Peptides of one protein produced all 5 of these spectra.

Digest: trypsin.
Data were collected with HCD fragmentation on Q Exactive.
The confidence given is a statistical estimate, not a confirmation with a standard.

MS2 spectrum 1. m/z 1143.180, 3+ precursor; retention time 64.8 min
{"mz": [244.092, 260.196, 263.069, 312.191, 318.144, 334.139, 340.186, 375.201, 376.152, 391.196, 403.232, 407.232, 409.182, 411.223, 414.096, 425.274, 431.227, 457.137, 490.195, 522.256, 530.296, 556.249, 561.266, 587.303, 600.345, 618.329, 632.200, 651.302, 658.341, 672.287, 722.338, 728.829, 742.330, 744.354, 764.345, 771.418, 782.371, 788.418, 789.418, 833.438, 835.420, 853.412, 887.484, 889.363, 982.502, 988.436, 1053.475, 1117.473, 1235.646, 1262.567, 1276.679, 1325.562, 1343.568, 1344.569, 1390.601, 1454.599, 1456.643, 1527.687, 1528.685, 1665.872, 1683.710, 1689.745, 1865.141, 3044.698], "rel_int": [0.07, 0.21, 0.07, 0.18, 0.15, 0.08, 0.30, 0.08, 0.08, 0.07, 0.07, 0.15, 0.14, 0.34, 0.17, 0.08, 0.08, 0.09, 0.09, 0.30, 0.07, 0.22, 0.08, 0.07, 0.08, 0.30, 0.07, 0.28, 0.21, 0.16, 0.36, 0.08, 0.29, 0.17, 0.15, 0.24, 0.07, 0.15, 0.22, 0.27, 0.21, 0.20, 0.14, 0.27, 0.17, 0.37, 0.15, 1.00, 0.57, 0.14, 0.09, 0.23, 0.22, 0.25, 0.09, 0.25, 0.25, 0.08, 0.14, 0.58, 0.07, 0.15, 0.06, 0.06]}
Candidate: HAAEFWM(ox)VEPEIAFADLEDDMELAEDM(ox)LK - fairly high
Identified fragments:
260.20 y2
407.23 y3
522.26 y4
651.30 y5
722.34 y6
835.42 y7
1325.56 y11
1454.60 y12
409.18 b4
556.25 b5
742.33 b6
889.36 b7
988.44 b8
1117.47 b9
1343.57 b11
672.29 b11²⁺
1456.64 b12
728.83 b12²⁺
1527.69 b13
764.35 b13²⁺
587.30 y5-CH4SO
658.34 y6-CH4SO
771.42 y7-CH4SO
1390.60 y12-CH4SO
1689.75 y15-CH4SO
1053.48 b9-CH4SO
1344.57 b23-H2O²⁺
263.07 DM(ox) internal
334.14 FAD internal
340.19 PEI internal
376.15 M(ox)VE internal
403.23 IAFA internal
411.22 PEIA internal
1528.69 b13 M+1

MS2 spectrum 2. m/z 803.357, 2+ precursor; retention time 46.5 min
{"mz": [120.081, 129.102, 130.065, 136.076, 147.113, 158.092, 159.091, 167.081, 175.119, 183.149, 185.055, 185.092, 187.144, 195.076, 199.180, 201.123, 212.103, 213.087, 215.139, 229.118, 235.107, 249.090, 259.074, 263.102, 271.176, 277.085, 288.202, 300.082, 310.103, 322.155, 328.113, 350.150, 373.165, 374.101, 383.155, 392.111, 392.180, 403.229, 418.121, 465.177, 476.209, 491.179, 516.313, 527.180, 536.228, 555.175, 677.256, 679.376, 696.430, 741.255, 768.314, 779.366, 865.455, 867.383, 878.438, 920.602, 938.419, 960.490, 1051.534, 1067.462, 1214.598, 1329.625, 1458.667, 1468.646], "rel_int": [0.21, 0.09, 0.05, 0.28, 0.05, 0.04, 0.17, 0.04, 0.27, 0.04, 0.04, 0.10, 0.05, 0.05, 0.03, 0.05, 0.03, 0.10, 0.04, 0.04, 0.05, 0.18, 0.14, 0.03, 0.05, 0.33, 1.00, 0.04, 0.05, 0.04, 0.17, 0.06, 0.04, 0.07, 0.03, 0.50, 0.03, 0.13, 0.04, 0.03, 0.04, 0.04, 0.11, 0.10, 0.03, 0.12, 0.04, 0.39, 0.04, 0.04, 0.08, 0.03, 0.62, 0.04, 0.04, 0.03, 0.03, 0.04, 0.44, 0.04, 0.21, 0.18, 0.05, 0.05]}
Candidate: M(ox)EDYWWYLDLR - high
Identified fragments:
175.12 y1
288.20 y2
403.23 y3
516.31 y4
679.38 y5
865.46 y6
1051.53 y7
1214.60 y8
1329.63 y9
1458.67 y10
277.09 b2
392.11 b3
555.18 b4
741.26 b5
158.09 y1-NH3
271.18 y2-NH3
213.09 b2-CH4SO
259.07 b2-H2O
328.11 b3-CH4SO
374.10 b3-H2O
491.18 b4-CH4SO
677.26 b5-CH4SO
249.09 a2
527.18 a4
201.12 LD-CO internal
229.12 LD internal
322.16 YW-CO internal
350.15 YW internal
373.17 WW internal
392.18 YLD internal
465.18 DYW internal
536.23 YWW internal
136.08 immonium Y
159.09 immonium W

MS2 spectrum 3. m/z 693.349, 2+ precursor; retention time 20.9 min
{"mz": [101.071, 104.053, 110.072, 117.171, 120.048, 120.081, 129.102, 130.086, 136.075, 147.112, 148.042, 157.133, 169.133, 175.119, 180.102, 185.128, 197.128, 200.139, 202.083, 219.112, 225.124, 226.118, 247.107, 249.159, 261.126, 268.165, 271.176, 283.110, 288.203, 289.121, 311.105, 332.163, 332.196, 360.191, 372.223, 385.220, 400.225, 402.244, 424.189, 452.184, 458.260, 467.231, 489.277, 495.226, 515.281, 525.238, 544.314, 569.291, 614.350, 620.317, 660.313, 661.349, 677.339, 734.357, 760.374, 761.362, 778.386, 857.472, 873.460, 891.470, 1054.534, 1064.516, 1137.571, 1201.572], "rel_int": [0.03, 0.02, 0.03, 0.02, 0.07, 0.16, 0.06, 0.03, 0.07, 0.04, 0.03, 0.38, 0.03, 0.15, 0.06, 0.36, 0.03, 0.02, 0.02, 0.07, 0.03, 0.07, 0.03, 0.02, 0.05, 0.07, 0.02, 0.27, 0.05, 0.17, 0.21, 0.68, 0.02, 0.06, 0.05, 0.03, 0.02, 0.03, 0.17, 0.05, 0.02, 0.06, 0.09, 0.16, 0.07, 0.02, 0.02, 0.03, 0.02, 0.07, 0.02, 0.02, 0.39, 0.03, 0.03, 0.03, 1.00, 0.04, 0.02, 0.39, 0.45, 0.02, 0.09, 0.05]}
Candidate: AIM(ox)YITGMSNIR - high
Identified fragments:
175.12 y1
288.20 y2
402.24 y3
489.28 y4
620.32 y5
677.34 y6
778.39 y7
891.47 y8
1054.53 y9
1201.57 y10
185.13 b2
332.16 b3
495.23 b4
271.18 y2-NH3
385.22 y3-NH3
660.31 y6-NH3
760.37 y7-H2O
761.36 y7-NH3
873.46 y8-H2O
1137.57 y10-CH4SO
268.17 b3-CH4SO
544.31 b5-CH4SO
157.13 a2
467.23 a4
661.35 precursor-CH4SO²⁺
202.08 SN internal
261.13 IM(ox) internal
283.11 M(ox)Y-CO internal
311.11 M(ox)Y internal
424.19 IM(ox)Y internal
525.24 M(ox)YIT internal
104.05 immonium M
136.08 immonium Y

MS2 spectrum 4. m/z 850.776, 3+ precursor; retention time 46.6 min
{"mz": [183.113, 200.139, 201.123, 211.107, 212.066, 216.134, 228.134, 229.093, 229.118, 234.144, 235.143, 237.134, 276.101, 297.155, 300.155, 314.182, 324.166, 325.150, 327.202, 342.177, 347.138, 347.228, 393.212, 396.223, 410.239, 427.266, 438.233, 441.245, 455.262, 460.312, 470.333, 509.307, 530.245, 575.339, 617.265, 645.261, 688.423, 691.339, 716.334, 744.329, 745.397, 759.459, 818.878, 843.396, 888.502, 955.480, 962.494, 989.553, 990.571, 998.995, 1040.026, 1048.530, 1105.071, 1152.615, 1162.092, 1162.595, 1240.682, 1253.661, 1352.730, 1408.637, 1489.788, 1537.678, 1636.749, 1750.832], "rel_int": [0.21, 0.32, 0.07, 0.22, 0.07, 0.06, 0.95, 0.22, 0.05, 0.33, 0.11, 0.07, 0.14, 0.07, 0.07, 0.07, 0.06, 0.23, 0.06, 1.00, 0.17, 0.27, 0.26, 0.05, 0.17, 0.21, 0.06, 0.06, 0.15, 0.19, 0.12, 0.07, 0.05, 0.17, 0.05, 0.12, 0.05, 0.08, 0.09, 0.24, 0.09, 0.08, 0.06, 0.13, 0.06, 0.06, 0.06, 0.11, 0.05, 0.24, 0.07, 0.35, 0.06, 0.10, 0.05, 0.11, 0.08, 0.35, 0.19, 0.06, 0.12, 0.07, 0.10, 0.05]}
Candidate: LNNIVSSDFAHVTYTEAIDILSK - high
Identified fragments:
234.14 y2
347.23 y3
460.31 y4
575.34 y5
688.42 y6
759.46 y7
888.50 y8
989.55 y9
1152.62 y10
1253.66 y11
1352.73 y12
1489.79 y13
745.40 y13²⁺
955.48 y17²⁺
999.00 y18²⁺
1048.53 y19²⁺
1105.07 y20²⁺
1162.09 y21²⁺
228.13 b2
342.18 b3
455.26 b4
216.13 y2-H2O
211.11 b2-NH3
324.17 b3-H2O
325.15 b3-NH3
438.23 b4-NH3
691.34 b13-NH3²⁺
200.14 a2
314.18 a3
427.27 a4
183.11 VT-H2O internal
201.12 VT internal
229.09 NN internal
229.12 ID internal
237.13 HV internal
300.16 AID internal
327.20 NIV internal
441.25 NNIV internal
1162.60 y21²⁺ M+1

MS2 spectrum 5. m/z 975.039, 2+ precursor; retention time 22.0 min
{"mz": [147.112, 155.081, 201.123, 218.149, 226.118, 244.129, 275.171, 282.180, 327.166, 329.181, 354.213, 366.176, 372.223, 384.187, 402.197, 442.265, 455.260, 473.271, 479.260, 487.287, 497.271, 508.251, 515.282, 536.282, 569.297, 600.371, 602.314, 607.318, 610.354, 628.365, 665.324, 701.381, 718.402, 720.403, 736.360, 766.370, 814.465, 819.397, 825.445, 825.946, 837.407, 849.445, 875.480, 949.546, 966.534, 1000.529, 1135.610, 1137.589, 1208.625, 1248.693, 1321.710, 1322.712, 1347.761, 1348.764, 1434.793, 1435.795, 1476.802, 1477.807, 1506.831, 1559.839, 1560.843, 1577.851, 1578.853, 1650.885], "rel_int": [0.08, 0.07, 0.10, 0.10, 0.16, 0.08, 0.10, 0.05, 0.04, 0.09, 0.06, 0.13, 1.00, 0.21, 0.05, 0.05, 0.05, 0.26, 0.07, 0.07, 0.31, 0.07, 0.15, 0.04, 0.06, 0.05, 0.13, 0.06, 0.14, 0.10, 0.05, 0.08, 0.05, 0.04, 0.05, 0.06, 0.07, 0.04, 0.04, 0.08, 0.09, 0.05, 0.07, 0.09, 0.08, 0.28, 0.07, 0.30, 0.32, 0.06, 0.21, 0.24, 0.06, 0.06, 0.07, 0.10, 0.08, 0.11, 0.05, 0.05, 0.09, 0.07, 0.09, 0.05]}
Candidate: LSVGSAIIAHGELVETPGAK - high
Identified fragments:
147.11 y1
218.15 y2
275.17 y3
372.22 y4
473.27 y5
602.31 y6
701.38 y7
814.47 y8
1000.53 y10
1137.59 y11
569.30 y11²⁺
1208.63 y12
1321.71 y13
1434.79 y14
825.45 y17²⁺
201.12 b2
515.28 b6
628.37 b7
949.55 b10
1135.61 b12
1248.69 b13
1347.76 b14
1476.80 b15
1577.85 b16
354.21 y4-H2O
455.26 y5-H2O
282.18 b3-H2O
497.27 b6-H2O
610.35 b7-H2O
1559.84 b16-H2O
487.29 a6
600.37 a7
155.08 PG internal
226.12 PGA internal
244.13 SVG internal
327.17 TPGA internal
329.18 GSAI internal
825.95 y17²⁺ M+1
1322.71 y13 M+1
1348.76 b14 M+1
1435.80 y14 M+1
1477.81 b15 M+1
1560.84 b16-H2O M+1
1578.85 b16 M+1

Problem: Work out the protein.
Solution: Asparagine--tRNA ligase (asnS, A3DBI2, Acetivibrio thermocellus).

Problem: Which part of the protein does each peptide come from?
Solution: LSVGSAIIAHGELVETPGAK (68-87), HAAEFWMVEPEIAFADLEDDMELAEDMLK (241-269), LNNIVSSDFAHVTYTEAIDILSK (298-320), MEDYWWYLDLR (412-422), AIMYITGMSNIR (439-450).

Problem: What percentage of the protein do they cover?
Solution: Coverage by residue: 95 of 464 (20%).